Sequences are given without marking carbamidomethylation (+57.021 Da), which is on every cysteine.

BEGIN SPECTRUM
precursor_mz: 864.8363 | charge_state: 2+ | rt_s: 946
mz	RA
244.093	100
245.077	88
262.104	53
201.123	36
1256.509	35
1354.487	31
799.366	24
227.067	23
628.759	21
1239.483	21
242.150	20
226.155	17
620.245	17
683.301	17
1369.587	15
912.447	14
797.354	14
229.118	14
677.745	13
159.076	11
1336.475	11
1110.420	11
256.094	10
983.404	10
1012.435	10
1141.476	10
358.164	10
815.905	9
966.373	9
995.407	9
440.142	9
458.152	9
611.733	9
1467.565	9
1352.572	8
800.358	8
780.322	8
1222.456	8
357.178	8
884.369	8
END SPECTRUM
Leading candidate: GTDDS[+79.9663]PKNSQEDLQD
How sure: 98%
Modified residues: phosphorylation on S5
Calculated monoisotopic mass: 1727.6523 Da
Cleavages seen: 4 of 14
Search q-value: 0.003
Residues the ladder does not order: G1-T2, D3-Q10, E11-D12, Q14-D15
Assignments:
b(2) 159.076
int DL-CO 201.123
int PK 226.155
int DL 229.118
int LQ 242.150
y(2)-H2O 244.093
y(2)-NH3 245.077
b(3)-H2O 256.094
y(2) 262.104
y(3)-H2O 357.178
y(3)-NH3 358.164
b(5)-H3PO4 458.152
b(12)-H3PO4++ 628.759
b(12)++ 677.745
b(7)-H3PO4 683.301
b(8)-H3PO4 797.354
b(9)-H3PO4 884.369
b(10)-H3PO4 1012.435
b(10) 1110.420
b(11)-H3PO4 1141.476
b(12)-H3PO4 1256.509
b(12)-H2O 1336.475
b(12) 1354.487
b(13)-H3PO4 1369.587
b(13) 1467.565

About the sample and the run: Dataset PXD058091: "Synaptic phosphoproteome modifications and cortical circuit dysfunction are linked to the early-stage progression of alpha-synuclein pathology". The sample was obtained from Mus musculus. Conditions of this sample: strain: C57; material: sensorimotor cortex homogenate; treatment: monomeric alpha-synuclein (control); time: 3 months post-injection; extract: phosphopeptide enrichment (PolyMAC). Enzymatic digestion was performed using trypsin. Tandem mass spectra were obtained on Orbitrap Fusion Lumos by means of HCD fragmentation.